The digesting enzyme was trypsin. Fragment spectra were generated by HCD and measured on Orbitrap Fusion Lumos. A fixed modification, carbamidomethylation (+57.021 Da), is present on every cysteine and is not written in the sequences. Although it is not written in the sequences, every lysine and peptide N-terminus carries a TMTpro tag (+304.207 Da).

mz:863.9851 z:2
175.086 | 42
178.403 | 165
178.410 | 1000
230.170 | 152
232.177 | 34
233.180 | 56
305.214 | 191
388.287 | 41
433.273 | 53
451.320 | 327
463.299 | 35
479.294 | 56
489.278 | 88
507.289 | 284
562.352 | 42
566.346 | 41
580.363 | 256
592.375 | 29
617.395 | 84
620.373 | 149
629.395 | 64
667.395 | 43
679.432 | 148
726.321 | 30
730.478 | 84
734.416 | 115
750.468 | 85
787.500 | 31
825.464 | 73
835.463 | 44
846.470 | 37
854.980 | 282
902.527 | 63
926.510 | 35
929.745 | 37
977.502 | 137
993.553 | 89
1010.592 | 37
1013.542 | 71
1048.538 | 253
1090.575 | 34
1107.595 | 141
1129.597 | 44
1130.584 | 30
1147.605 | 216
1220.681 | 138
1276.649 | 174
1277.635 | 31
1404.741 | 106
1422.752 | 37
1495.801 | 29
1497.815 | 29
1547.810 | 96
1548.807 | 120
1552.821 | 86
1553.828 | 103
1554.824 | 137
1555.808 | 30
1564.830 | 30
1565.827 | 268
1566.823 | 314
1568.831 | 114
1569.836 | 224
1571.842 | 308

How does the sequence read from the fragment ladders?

Neutral mass 1725.956 Da (precursor m/z 863.9851, 2+).

Reading the y ions from the C-terminus, with water plus a proton (19.018) as the start:
y1 451.320: +432.302 = K(+304.21)
y2 580.363: +129.043 = E
y3 679.432: +99.069 = V
y4 750.468: +71.036 = A
y6 993.553: +243.085 = a gap that fits D + Q, or E + N, or G + W (order open)
y7 1107.595: +114.042 = N
y8 1220.681: +113.086 = L/I
End of the y ladder to MH+: 506.28 = a gap that fits A + M, or D + S, after taking off the terminal +304.21 (order open)

b ions read from the N-terminal end; the starting point is a proton (1.007):
b(n) 507.289: +506.282 = a gap that fits A + M, or D + S, after taking off the terminal +304.21 (order open)
b(n) 620.373: +113.084 = L/I
b(n) 734.416: +114.043 = N
b(n) 977.502: +243.086 = a gap that fits D + Q, or E + N, or G + W (order open)
b(n) 1048.538: +71.036 = A
b(n) 1147.605: +99.067 = V
b(n) 1276.649: +129.044 = E
Remainder from the last b ion to MH+ minus water: 432.30 = K(+304.21)

Sequence with mass gaps: (506.282 Da)LN(243.086 Da)AVEK. I and L are not distinguished.

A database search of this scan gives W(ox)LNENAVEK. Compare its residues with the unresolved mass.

506.282: (tmtpro)-W(ox), 506.281 by calculation
243.086: EN, 243.086 by calculation
The whole peptide comes to 1725.955 Da, against 1725.956 measured.

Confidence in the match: fairly confident, 90%
Peak labels:
* 305.214 = intact tag
* 451.320 = y1
* 479.294 = a1
* 507.289 = b1
* 562.352 = y2-18
* 580.363 = y2
* 592.375 = a2
* 620.373 = b2
* 679.432 = y3
* 734.416 = b3
* 750.468 = y4
* 854.980 = parent-18(2+)
* 977.502 = b5
* 993.553 = y6
* 1048.538 = b6
* 1090.575 = y7-17
* 1107.595 = y7
* 1129.597 = b7-18
* 1130.584 = b7-17
* 1147.605 = b7
* 1220.681 = y8
* 1276.649 = b8